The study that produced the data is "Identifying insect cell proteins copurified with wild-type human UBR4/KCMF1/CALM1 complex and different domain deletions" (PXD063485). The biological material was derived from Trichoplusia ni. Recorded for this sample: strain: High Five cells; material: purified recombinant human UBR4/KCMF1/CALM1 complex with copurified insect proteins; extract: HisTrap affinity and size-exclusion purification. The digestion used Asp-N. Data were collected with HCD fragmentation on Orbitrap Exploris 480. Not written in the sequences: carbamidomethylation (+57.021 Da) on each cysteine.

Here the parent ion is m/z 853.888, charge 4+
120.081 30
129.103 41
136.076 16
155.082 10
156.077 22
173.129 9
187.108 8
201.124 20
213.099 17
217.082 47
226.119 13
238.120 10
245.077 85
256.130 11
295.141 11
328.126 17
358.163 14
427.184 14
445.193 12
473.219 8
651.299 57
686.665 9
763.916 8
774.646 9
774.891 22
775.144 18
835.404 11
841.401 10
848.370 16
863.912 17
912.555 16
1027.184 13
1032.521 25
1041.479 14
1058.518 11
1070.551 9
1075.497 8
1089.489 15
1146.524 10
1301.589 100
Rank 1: DELSFNWGGDHNNSIGPASLPYSNDRQLN[+0.9840]GH (confidence 90%)
Modified residues: deamidation on N29
Chemical formula: C146H210N44O52
Share of listed intensity explained: 67%
Protein match: Ankyrin-1-like isoform X1 (LOC113497879, A0A7E5VYS0)
Residues: 1391-1421
Species: Trichoplusia ni
Peaks accounted for:
120.081  imm. F
136.076  imm. Y
155.082  internal GP
156.077  y1
173.129  internal LS-CO
201.124  internal LS
213.099  y2
217.082  a2
226.119  internal GPA
238.120  internal PAS-H2O
245.077  b2
256.130  internal PAS
328.126  y3
358.163  b3
427.184  b4-H2O
445.193  b4
651.299  y11++
835.404  y15++
863.912  y16++
1041.479  y9
1301.589  y11